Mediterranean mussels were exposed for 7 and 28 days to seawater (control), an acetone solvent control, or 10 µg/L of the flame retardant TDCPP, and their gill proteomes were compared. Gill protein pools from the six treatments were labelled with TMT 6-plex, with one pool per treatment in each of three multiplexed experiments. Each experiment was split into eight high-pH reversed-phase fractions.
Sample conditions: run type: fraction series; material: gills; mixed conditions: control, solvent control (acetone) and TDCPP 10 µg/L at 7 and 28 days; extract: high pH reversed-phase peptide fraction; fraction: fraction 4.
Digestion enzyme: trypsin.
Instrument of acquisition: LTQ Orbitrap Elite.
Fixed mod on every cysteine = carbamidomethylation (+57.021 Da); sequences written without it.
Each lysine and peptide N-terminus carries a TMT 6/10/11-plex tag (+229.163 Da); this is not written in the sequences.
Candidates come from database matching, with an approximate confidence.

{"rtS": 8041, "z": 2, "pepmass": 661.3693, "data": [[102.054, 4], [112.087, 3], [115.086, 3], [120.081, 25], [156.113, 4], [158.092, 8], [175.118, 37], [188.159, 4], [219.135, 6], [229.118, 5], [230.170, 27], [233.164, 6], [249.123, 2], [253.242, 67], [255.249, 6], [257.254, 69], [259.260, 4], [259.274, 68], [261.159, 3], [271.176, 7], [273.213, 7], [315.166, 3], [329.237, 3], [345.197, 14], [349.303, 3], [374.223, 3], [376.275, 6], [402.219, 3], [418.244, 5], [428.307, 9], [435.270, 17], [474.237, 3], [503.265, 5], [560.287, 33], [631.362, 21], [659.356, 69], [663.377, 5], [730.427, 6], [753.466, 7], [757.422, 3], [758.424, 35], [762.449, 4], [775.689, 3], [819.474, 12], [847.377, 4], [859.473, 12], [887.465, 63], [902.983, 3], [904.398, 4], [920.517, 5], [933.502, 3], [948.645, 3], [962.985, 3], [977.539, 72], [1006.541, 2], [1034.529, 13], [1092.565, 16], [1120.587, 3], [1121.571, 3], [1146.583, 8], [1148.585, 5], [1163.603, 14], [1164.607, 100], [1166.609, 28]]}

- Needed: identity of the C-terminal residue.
  Arginine (R).

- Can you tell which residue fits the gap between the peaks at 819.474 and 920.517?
  The peaks are 101.043 apart, matching threonine (T) with residue mass 101.048.

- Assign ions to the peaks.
  175.118 (y1 +R) | 435.270 (y3 +FL) | 663.377 (y5 +VE) | 762.449 (y6 +V) | 819.474 (y7 +G) | 920.517 (y8 +T) | 977.539 (y9 +G) | 345.197 (b1 +D) | 402.219 (b2 +G) | 503.265 (b3 +T) | 560.287 (b4 +G) | 659.356 (b5 +V) | 758.424 (b6 +V) | 887.465 (b7 +E) | 1034.529 (b8 +F) | 158.092 (y1-NH3) | 271.176 (y2-NH3) | 418.244 (y3-NH3) | 374.223 (a2) | 631.362 (a5) | 730.427 (a6) | 859.473 (a7) | 1006.541 (a8) | 229.118 (int(VE)) | 233.164 (int(FL-CO)) | 261.159 (int(FL)) | 315.166 (int(GTGV)) | 102.054 (immonium E) | 112.087 (immonium R-NH3) | 120.081 (immonium F) | 230.170 (cleaved tag)

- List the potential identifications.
  DGTGVVEFLR 99%

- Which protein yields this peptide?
  Splicing factor, arginine/serine-rich 1/9 (MGAL_10B015778, A0A8B6C5Q8), residues 215 to 224; it is shared, with other genes numbering 1.

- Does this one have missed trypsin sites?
  Missed cleavages: none.

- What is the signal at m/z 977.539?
  m/z 977.539, ion y9, the last 9 residues (GTGVVEFLR), charge 1+.

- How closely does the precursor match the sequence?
  Expected m/z 661.3693; deviation 0.0 ppm.